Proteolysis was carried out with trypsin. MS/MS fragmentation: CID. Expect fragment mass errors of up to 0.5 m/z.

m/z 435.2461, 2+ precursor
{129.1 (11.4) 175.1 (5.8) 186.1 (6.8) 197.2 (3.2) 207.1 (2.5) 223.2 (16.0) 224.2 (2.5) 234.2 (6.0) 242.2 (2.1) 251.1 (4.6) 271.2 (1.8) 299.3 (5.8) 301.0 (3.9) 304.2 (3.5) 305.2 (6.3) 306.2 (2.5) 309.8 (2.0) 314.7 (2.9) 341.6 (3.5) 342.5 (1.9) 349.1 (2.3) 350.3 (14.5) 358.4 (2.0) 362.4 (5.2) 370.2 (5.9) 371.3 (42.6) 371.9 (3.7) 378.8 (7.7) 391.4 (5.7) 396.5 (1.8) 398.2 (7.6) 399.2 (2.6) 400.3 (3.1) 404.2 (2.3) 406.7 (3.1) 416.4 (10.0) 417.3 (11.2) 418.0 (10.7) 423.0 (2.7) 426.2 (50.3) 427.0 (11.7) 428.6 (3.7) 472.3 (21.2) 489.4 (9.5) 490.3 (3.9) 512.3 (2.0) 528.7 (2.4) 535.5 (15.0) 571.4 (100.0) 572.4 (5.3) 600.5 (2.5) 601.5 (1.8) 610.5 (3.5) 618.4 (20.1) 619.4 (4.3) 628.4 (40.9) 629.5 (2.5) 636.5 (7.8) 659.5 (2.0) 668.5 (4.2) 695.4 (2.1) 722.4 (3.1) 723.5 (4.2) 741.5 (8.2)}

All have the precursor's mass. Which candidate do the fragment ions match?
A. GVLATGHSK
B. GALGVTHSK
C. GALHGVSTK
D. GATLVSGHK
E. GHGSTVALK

B, namely GALGVTHSK. Ion types: b and y; matched: 10 for A, 15 for B, 11 for C, 8 for D and 7 for E.

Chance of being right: 99%
Peak labels: b2 = 129.1, y2 = 234.2, b3 = 242.2, b4 = 299.3, y3 = 371.3, prec-H2O++ = 426.2, y4 = 472.3, y5 = 571.4, y5 13C = 572.4, y6-H2O = 610.5, b7-H2O = 618.4, b7-H2O 13C = 619.4, y6 = 628.4, y6 13C = 629.5, b7 = 636.5, a8 = 695.4, y7 = 741.5